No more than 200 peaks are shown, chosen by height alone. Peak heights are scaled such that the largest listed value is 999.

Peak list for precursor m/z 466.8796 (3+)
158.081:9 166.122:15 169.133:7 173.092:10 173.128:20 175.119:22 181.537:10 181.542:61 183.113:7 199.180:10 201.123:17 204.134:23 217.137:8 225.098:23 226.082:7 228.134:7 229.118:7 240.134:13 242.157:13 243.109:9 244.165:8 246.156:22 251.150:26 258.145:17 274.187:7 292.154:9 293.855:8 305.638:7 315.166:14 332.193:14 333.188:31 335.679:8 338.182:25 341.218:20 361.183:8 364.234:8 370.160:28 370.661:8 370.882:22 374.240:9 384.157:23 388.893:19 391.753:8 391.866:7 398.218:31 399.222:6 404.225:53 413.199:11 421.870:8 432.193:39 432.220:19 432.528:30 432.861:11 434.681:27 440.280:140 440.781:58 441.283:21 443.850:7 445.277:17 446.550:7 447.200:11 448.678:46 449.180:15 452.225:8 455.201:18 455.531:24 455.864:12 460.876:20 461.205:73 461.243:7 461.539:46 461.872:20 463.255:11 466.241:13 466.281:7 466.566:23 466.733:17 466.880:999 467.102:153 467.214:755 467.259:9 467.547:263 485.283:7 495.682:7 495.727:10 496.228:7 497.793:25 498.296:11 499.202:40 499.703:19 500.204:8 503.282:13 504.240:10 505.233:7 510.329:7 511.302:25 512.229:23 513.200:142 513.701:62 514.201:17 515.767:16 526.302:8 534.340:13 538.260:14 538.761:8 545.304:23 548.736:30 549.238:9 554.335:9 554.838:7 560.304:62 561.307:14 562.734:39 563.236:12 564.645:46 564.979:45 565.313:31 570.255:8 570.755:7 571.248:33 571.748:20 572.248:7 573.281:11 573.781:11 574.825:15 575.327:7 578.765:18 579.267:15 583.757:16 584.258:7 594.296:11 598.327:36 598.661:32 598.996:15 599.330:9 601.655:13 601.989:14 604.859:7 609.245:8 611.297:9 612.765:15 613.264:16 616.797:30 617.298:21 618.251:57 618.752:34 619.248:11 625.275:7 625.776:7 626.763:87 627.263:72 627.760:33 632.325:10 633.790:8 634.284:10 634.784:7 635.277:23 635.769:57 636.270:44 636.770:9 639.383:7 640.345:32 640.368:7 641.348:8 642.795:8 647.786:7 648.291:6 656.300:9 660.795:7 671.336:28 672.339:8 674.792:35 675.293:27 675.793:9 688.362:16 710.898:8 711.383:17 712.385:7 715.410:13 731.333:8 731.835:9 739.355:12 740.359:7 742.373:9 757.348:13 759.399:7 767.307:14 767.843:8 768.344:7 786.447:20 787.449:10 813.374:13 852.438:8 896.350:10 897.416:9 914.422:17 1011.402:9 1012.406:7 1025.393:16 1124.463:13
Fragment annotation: no assignments
Call: no peptide assigned

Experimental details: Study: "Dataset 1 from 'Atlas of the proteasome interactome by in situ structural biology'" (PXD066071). Biological source: Homo sapiens. Cells crosslinked with SDA and UV, streptavidin pull-down, TEV elution, digestion; peptides fractionated by size exclusion (Superdex 30) then SCX; Orbitrap Eclipse, BoxCar acquisition, optional FAIMS. Sample conditions: treatment: in situ SDA crosslinking with UV; fraction: SEC fraction 9. Proteins were proteolysed with trypsin. The experiment used Orbitrap Eclipse as its mass spectrometer.